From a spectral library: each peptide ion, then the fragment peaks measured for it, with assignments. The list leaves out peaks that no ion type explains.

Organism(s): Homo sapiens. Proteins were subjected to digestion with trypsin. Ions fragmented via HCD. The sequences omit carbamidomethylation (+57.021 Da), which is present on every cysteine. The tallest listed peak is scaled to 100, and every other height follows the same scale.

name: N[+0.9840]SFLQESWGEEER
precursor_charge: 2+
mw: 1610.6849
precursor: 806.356
#ProductMz,RelativeIntensity [%],ion
120.082,100,imm(F)
175.120,28,y1
203.067,9,b2
233.166,15,int(FL-CO)
242.151,10,int(LQ)
258.108,8,int(QE)
261.160,12,int(FL)
304.163,17,y2
322.139,7,a3
332.125,54,b3-H2O
350.136,34,b3
433.206,8,y3
435.228,7,a4
463.223,9,b4
619.271,44,y5
892.383,45,y7
1003.417,7,y8-H2O
1021.426,41,y8
1131.474,7,y9-H2O
1132.456,16,y9-NH3
1149.485,33,y9
1262.573,11,y10
1263.580,11,y10 13C
Match confidence: very strong

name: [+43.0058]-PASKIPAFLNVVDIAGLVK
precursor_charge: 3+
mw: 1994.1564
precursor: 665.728
#ProductMz,RelativeIntensity [%],ion
147.113,31,y1
416.287,24,y4
427.230,28,b4
487.324,21,y5
523.288,27,b5-NH3
540.314,70,b5
543.290,20,int(PAFLN)
566.355,21,y16^3+
600.411,29,y6
708.404,45,b7
715.438,68,y7
814.503,100,y8
855.472,46,b8
913.576,24,y9
1027.615,36,y10
Match confidence: very strong

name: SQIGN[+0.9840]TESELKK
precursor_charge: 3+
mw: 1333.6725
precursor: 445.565
#ProductMz,RelativeIntensity [%],ion
129.102,100,y1-H2O
130.086,23,y1-NH3
147.113,32,y1
199.071,14,b2-NH3
216.098,63,b2
275.208,16,y2
388.291,11,y3
475.244,13,y8^2+
503.755,28,y9^2+
604.365,43,y5
733.408,22,y6
834.456,20,y7
949.483,11,y8
1006.504,48,y9
Match confidence: very strong

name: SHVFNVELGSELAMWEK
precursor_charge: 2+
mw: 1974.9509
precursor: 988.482
#ProductMz,RelativeIntensity [%],ion
159.092,4,imm(W)
225.099,100,b2
276.155,6,y2
324.166,58,b3
462.235,11,y3
471.239,6,b4
585.282,22,b5
593.277,21,y4
664.313,9,y5
684.348,23,b6
744.374,6,y13-H2O^2+
777.393,9,y6
813.386,10,b7
1050.491,22,y9
1292.623,21,y11
1652.813,30,y14
Match confidence: very strong